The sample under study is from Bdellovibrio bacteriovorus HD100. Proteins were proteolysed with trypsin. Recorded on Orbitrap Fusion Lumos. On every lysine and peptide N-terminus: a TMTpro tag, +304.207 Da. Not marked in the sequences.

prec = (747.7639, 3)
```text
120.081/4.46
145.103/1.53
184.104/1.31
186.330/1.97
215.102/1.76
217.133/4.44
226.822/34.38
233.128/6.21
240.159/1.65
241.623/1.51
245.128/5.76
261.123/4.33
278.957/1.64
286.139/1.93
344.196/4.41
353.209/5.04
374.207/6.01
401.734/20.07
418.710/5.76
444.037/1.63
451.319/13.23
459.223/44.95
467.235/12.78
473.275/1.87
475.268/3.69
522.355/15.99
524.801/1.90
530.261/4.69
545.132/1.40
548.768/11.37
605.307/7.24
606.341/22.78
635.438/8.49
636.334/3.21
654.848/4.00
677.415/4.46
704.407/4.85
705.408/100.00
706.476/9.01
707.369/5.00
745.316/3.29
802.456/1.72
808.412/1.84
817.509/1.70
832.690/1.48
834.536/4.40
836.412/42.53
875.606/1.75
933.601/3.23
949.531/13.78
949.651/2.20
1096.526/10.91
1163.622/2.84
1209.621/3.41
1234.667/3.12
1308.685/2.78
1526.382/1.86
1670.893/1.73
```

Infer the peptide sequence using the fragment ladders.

The precursor ion at m/z 747.7639 carries charge 3+, so its neutral mass is 2240.270 Da.

y series | from C-terminus | start H2O + H+ (19.018):
y1 451.319: +432.301 = K(+304.21)
y2 522.355: +71.036 = A
y3 635.438: +113.083 = L/I
y4 706.476: +71.038 = A
y5 834.536: +128.060 = Q
y6 933.601: +99.065 = V
What remains between the final y ion and the whole peptide (MH+)? 1307.68 = a gap (residues unknown)

b series, read from the N-terminus, starting from a proton (1.007):
b ion 636.334: +635.327 = a gap (residues unknown)
b ion 707.369: +71.035 = A
b ion 836.412: +129.043 = E
b ion 1096.526: +260.114 = perhaps L/I + M(+15.99), or P + Y (order unknown)
b ion 1209.621: +113.095 = L/I
b ion 1308.685: +99.064 = V

What the steps support is [635.327]AE[260.114]LVVQALAK; they leave the rest open. L stands for leucine or isoleucine, which have the same mass.

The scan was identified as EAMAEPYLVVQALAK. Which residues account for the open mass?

635.327: (tmtpro)-EAM, 635.327 by calculation
260.114: PY, 260.116 by calculation
Calculated mass 2240.274 Da; observed 2240.270 Da.

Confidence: firm, 99%
Ion assignments: 374.207 -> int(PYL), 451.319 -> y1, 473.275 -> int(PYLV), 522.355 -> y2, 635.438 -> y3, 636.334 -> b3, 706.476 -> y4, 707.369 -> b4, 808.412 -> a5, 817.509 -> y5-NH3, 834.536 -> y5, 836.412 -> b5, 933.601 -> y6, 1096.526 -> b7, 1209.621 -> b8, 1308.685 -> b9